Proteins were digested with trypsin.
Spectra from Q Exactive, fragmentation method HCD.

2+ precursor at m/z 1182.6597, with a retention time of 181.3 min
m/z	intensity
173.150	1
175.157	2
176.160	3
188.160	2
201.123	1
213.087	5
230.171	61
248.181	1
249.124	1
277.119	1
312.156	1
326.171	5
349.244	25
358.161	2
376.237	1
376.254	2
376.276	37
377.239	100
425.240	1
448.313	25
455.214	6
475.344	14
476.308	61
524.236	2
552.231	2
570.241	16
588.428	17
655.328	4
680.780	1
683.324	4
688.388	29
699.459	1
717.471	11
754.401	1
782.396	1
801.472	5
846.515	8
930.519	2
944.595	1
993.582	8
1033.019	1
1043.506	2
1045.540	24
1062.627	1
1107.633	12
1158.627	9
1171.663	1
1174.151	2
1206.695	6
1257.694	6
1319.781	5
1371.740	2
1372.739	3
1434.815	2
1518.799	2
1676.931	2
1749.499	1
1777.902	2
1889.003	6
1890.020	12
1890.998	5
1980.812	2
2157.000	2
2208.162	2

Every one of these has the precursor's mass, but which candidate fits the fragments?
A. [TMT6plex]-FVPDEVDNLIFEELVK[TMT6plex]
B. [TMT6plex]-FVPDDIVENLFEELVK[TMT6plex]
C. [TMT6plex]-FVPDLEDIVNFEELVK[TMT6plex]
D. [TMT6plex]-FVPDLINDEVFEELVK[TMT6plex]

C. b and y ions with a match: 13 for A, 13 for B, 22 for C and 14 for D.

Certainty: 99%
Identified fragments: 213.09 (internal-PD) | 230.17 (intact tag) | 249.12 (internal-FE-CO) | 277.12 (internal-FE) | 312.16 (internal-VPD) | 326.17 (internal-PDL) | 349.24 (a1+) | 358.16 (internal-DLE) | 376.28 (y1+) | 377.24 (b1+) | 425.24 (internal-VPDL) | 448.31 (a2+) | 455.21 (internal-PDLE) | 475.34 (y2+) | 476.31 (b2+) | 570.24 (internal-PDLED) | 588.43 (y3+) | 683.32 (internal-PDLEDI) | 688.39 (b4+) | 699.46 (y4-H2O+) | 717.47 (y4+) | 801.47 (b5+) | 846.52 (y5+) | 930.52 (b6+) | 993.58 (y6+) | 1045.54 (b7+) | 1107.63 (y7+) | 1158.63 (b8+) | 1174.15 (precursor-NH3++) | 1206.70 (y8+) | 1257.69 (b9+) | 1319.78 (y9+) | 1371.74 (b10+) | 1372.74 (b10+ iso1) | 1434.82 (y10+) | 1518.80 (b11+) | 1676.93 (y12+) | 1889.00 (y14+) | 1890.02 (y14+ iso1)